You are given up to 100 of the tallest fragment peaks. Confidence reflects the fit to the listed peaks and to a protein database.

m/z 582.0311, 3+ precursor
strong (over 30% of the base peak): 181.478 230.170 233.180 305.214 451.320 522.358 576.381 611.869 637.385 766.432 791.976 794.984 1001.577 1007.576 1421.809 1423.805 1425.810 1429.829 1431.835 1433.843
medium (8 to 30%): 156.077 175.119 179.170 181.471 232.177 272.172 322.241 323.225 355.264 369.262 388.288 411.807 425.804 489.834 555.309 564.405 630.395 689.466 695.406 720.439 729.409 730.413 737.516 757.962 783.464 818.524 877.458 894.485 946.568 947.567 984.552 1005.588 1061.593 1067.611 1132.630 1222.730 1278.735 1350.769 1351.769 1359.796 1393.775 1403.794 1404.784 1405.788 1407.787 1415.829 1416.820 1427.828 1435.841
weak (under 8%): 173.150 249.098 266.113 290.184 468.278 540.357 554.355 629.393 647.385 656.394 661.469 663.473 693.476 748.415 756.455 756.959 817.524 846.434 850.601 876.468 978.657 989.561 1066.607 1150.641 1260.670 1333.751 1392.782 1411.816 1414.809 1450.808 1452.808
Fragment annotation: 305.21 = whole tag, 369.26 = b1 2+, 425.80 = b2 2+, 451.32 = y1, 489.83 = b3 2+, 522.36 = y2, 554.36 = b4 2+, 611.87 = b5 2+, 637.39 = y3, 647.39 = b6 2+, 737.52 = b1, 748.42 = y4-H2O, 766.43 = y4, 850.60 = b2, 876.47 = y5-H2O, 877.46 = y5-NH3, 894.49 = y5, 978.66 = b3, 989.56 = y6-H2O, 1007.58 = y6, 1222.73 = b5
Sequence: (tmtpro)-K(tmtpro)LQEDAK(tmtpro) (99%)
Calculated monoisotopic mass: 1743.0712 Da | Mass error: +0.1 ppm | Matched intensity: 26% | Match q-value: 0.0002 | Measured neutral mass: 1743.071 Da

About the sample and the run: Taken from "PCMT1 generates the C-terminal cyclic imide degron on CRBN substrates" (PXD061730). Species in the dataset: Homo sapiens and Mus musculus. Digestion was done with trypsin. Fragment spectra were generated by HCD and measured on Orbitrap Eclipse.